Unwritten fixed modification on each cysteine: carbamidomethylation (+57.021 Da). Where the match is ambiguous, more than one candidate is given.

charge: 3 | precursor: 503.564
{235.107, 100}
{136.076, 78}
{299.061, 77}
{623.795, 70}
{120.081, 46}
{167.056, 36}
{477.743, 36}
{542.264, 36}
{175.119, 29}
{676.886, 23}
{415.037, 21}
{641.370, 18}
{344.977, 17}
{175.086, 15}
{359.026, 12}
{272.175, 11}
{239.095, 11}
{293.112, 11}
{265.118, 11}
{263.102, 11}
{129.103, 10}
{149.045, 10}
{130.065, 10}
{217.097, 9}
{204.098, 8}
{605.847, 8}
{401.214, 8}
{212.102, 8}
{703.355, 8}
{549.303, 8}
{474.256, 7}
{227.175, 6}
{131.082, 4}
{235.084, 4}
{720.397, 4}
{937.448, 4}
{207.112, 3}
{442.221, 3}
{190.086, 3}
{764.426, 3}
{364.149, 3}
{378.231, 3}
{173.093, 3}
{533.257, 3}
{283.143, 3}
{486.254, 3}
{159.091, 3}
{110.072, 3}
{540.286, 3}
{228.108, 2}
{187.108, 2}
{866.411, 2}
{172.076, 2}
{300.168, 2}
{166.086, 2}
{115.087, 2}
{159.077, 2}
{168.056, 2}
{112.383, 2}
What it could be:
- DFYEAYYRPER	secure
Modifications: none
Calculated mass: 1507.6732 Da
Share of listed intensity explained: 54%
Species: Caulobacter vibrioides
Precursor neutral mass: 1507.670 Da
Residues the ladder does not order: D1-F2, Y6-R8, P9-E10
What each peak is:
* 120.081 = Imm-F
* 136.076 = Imm-Y
* 175.119 = y1
* 235.107 = a2
* 263.102 = b2
* 265.118 = internal-YE-CO
* 293.112 = internal-YE
* 364.149 = internal-YEA
* 401.214 = y3
* 442.221 = y6²⁺
* 477.743 = y7²⁺
* 533.257 = y8-H2O²⁺
* 540.286 = y4-NH3
* 542.264 = y8²⁺
* 623.795 = y9²⁺
* 703.355 = y5-NH3
* 866.411 = y6-NH3
* 937.448 = y7-NH3

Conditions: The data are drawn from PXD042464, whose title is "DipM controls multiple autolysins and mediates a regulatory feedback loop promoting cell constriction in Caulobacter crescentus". The biological material was derived from Caulobacter vibrioides. The sample: strain: NA1000 derivative; material: cells; extract: anti-FLAG co-immunoprecipitation after formaldehyde crosslinking. Digestion protease: trypsin. Instrument: Q Exactive Plus, HCD.